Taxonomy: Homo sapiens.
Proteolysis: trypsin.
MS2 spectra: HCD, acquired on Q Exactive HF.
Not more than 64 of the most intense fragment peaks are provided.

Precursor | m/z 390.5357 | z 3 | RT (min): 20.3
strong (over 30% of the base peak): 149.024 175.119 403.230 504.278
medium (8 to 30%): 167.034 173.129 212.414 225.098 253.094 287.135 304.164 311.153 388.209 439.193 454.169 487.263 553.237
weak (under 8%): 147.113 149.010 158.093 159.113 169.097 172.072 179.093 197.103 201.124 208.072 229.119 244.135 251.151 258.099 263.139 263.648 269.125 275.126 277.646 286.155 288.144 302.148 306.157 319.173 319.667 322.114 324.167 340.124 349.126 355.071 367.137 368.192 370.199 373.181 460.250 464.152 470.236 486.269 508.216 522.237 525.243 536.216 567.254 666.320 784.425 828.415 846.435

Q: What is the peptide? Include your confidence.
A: VSHDNLTVER
Confidence: confident

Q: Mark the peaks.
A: [(175.119, "y1 +R"), (304.164, "y2 +E"), (403.230, "y3 +V"), (504.278, "y4 +T"), (846.435, "y7 +DNL"), (324.167, "b3 +VSH"), (439.193, "b4 +D"), (553.237, "b5 +N"), (666.320, "b6 +L"), (158.093, "y1-NH3"), (287.135, "y2-NH3"), (486.269, "y4-H2O"), (828.415, "y7-H2O"), (169.097, "b2-H2O"), (306.157, "b3-H2O"), (536.216, "b5-NH3"), (159.113, "a2"), (525.243, "a5"), (322.114, "internal SHD-H2O"), (340.124, "internal SHD"), (367.137, "internal HDN"), (454.169, "internal SHDN")]

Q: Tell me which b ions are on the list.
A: b3, b4, b5 and b6.

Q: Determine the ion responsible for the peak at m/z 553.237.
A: m/z 553.237 is assigned as b5, that is, the first 5 residues (VSHDN), charge 1+.